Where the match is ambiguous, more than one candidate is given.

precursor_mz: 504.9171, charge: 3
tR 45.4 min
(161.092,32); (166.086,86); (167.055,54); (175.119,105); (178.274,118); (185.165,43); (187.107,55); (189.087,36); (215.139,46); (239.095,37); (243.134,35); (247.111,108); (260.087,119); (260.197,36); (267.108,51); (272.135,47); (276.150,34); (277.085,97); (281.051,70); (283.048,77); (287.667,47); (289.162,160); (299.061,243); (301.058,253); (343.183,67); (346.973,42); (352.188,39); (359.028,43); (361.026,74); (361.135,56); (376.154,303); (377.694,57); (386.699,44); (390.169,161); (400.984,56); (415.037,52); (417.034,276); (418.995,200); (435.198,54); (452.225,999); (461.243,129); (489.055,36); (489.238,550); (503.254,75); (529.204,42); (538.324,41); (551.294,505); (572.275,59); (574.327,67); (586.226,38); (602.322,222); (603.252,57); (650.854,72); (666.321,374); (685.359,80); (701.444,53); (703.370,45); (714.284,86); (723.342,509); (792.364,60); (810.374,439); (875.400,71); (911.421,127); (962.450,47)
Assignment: VM(ox)ELITSGDVYNR (almost certain, 99%)
Formula: C64H105N17O23S | Calculated mass: 1511.7290 Da | Mass error: +0.3 ppm | Explained intensity: 68% | Bonds covered: 11 of 12 | Protein: DNA replication licensing factor MCM7 (MCM7, P38132) | Measured neutral mass: 1511.729 Da
Peak identities: int(TS-28) at 161.092 | y1 at 175.119 | int(TS) at 189.087 | int(IT) at 215.139 | int(EL) at 243.134 | b2 at 247.111 | int(SGD) at 260.087 | y2-17 at 272.135 | y4(2+) at 276.150 | int(M(ox)E) at 277.085 | y2 at 289.162 | int(TSGD) at 361.135 | b3 at 376.154 | int(M(ox)EL) at 390.169 | y3-17 at 435.198 | y3 at 452.225 | a4 at 461.243 | b4 at 489.238 | int(M(ox)ELI) at 503.254 | b5-64 at 538.324 | y4 at 551.294 | a5 at 574.327 | b5 at 602.322 | y5 at 666.321 | b6-18 at 685.359 | b6 at 703.370 | y6 at 723.342 | y7-18 at 792.364 | y7 at 810.374 | y8 at 911.421 | b9 at 962.450

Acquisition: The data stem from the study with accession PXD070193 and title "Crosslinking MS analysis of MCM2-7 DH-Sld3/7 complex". Sample source (organism): Saccharomyces cerevisiae. The sample: run type: fraction series; material: purified MCM2-7 double hexamer-Sld3/Sld7 protein complex; treatment: BS3 crosslinking; dose: 5 mM BS3; extract: tryptic peptides, size exclusion enriched crosslinked peptides; fraction: SEC fraction 10. The digesting enzyme was trypsin. Spectrometer: Orbitrap Fusion Lumos.